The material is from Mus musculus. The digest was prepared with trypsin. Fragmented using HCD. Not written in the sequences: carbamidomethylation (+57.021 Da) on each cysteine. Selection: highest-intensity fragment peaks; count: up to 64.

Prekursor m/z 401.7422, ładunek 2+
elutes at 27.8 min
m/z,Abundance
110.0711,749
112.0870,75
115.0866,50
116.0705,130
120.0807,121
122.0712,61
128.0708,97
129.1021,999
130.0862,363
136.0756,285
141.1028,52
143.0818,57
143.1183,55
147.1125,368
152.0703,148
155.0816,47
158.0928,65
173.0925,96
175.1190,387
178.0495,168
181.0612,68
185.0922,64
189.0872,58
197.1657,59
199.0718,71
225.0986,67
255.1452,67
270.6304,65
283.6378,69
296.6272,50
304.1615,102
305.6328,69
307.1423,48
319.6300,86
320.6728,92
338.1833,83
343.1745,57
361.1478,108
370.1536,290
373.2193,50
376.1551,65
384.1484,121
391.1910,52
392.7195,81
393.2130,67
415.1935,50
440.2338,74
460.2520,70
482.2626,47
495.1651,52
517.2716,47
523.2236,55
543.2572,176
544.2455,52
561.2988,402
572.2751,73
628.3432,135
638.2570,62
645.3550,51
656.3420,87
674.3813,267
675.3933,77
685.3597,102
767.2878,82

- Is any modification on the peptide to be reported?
  No, nothing to report.

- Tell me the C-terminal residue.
  The residue is arginine (R).

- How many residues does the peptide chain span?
  The peptide is 7 residues long.

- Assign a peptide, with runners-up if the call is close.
  KLTSTPR [98%]

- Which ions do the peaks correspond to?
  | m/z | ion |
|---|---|
| 175.1190 | y1 |
| 373.2193 | y3 |
| 460.2520 | y4 |
| 561.2988 | y5 |
| 674.3813 | y6 |
| 158.0928 | y1-17 |
| 255.1452 | y2-17 |
| 112.0870 | immonium R-17 |

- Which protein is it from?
  Nuclear receptor corepressor 2 (Ncor2, Q9WU42), residues 1554 to 1560.